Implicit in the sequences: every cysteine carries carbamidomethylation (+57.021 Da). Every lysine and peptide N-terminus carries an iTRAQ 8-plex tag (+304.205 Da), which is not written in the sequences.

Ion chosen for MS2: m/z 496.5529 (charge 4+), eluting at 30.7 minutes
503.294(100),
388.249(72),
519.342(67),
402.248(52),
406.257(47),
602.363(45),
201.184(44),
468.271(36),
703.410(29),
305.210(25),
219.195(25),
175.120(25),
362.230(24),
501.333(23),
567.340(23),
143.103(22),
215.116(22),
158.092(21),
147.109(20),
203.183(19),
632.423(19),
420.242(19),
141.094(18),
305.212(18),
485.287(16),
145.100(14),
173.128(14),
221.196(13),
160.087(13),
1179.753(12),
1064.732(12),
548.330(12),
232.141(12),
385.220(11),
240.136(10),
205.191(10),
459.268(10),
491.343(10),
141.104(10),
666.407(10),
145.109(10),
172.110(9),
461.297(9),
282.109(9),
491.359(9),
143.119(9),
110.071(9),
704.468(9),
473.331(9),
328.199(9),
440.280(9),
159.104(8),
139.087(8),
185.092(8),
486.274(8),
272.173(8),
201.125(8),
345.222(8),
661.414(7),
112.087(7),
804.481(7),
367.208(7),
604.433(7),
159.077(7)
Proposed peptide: TLLKDTTVTGLGR
Reliability: almost certain
Modified residues: only the fixed ones | Molecular formula: C73[13C]14H155N23[15N]2O26 | Mass error: -8.1 ppm | Intensity explained: 51% | Protein: Trifunctional enzyme subunit alpha, mitochondrial (Hadha, Q8BMS1) | Protein's organism: Mus musculus | Precursor neutral mass: 1982.182 Da | Order not fixed by the main ion series: none
Explained peaks: Imm-R-NH3 = 112.087 | y1-NH3 = 158.092 | TG internal = 159.077 | TV-CO internal = 173.128 | y1 = 175.120 | TV internal = 201.125 | y2-NH3 = 215.116 | y2 = 232.141 | whole tag = 305.212 | y3-NH3 = 328.199 | y3 = 345.222 | y4-NH3 = 385.220 | y4 = 402.248 | b1 = 406.257 | y5-H2O = 485.287 | y5-NH3 = 486.274 | a2 = 491.343 | b2-H2O = 501.333 | y5 = 503.294 | b2 = 519.342 | y6 = 602.363 | a3 = 604.433 | b3 = 632.423 | LKD internal = 661.414 | y7 = 703.410 | b4 = 1064.732 | b5 = 1179.753

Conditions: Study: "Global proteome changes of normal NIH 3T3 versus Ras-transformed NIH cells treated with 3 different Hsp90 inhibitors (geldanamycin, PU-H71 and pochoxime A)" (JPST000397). organism=Mus musculus. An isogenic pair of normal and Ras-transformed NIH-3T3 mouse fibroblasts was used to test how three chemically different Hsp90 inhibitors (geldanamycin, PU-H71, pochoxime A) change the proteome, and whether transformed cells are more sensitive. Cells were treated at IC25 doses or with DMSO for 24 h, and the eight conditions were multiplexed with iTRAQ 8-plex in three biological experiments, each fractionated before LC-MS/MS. Conditions of this sample: material: cultured fibroblast cells; time: 24 h treatment; medium: DMEM with 10% fetal bovine serum; mixed in run: normal NIH-3T3 and Ras-transformed NIH-3T3 cells treated with vehicle (DMSO), geldanamycin, PU-H71 or pochoxime A. The peptides result from digestion with trypsin. What were the spectra measured on? TripleTOF 5600.